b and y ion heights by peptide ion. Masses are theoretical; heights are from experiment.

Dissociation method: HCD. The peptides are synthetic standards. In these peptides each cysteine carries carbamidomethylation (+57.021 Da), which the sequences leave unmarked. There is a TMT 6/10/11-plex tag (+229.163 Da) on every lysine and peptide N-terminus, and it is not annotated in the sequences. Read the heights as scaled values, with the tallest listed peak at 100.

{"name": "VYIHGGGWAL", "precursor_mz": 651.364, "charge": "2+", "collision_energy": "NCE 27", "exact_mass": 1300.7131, "ms2": [[203.139,2,"y2"],[329.239,2,"b1"],[389.218,2,"y3"],[400.237,4,"b5(2+)"],[428.748,7,"b6(2+)"],[457.258,30,"b7(2+)"],[492.302,3,"b2"],[550.298,57,"b8(2+)"],[560.283,4,"y6"],[585.817,100,"b9(2+)"],[605.386,9,"b3"],[697.342,3,"y7"],[742.445,11,"b4"],[799.466,2,"b5"],[856.488,2,"b6"],[913.509,3,"b7"]]}

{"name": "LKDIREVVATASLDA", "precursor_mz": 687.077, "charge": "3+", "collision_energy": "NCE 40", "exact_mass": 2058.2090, "ms2": [[205.082,62,"y2"],[318.166,6,"y3"],[343.254,14,"b1"],[408.273,75,"b3(2+)"],[542.866,6,"b5(2+)"],[607.387,24,"b6(2+)"],[656.921,38,"b7(2+)"],[706.456,50,"b8(2+)"],[741.974,74,"b9(2+)"],[792.498,100,"b10(2+)"],[815.539,100,"b3"],[828.016,67,"b11(2+)"],[871.532,53,"b12(2+)"]]}

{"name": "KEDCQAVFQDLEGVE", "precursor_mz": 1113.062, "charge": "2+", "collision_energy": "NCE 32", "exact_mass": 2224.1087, "ms2": [[148.060,5,"y1"],[247.129,3,"y2"],[304.150,1,"y3"],[433.193,2,"y4"],[587.428,5,"b1"],[645.350,60,"b7(2+)"],[716.471,3,"b2"],[718.884,27,"b8(2+)"],[782.913,21,"b9(2+)"],[789.362,2,"y7"],[831.498,14,"b3"],[840.427,100,"b10(2+)"],[896.969,18,"b11(2+)"],[961.490,22,"b12(2+)"],[990.001,20,"b13(2+)"],[991.528,1,"b4"],[1039.535,5,"b14(2+)"],[1119.587,5,"b5"],[1190.624,12,"b6"],[1289.692,14,"b7"],[1436.761,4,"b8"],[1564.819,2,"b9"],[1679.846,1,"b10"]]}

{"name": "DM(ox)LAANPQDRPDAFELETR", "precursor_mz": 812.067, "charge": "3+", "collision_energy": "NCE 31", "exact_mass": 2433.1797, "ms2": [[175.119,26,"y1"],[276.167,100,"y2"],[345.197,21,"b1"],[492.233,5,"b2"],[518.293,21,"y4"],[605.317,5,"b3"],[617.315,58,"y10(2+)"],[647.336,16,"y5"],[676.354,5,"b4"],[679.340,11,"b10(2+)"],[747.391,11,"b5"],[785.380,37,"b12(2+)"],[787.384,16,"y13(2+)"],[794.404,5,"y6"],[861.434,16,"b6"],[865.441,47,"y7"],[879.924,5,"y15(2+)"],[915.442,16,"y16(2+)"],[958.954,16,"b15(2+)"],[971.984,11,"y17(2+)"],[1015.496,5,"b16(2+)"],[1077.521,26,"y9"],[1080.017,21,"b17(2+)"],[1201.572,5,"b9"]]}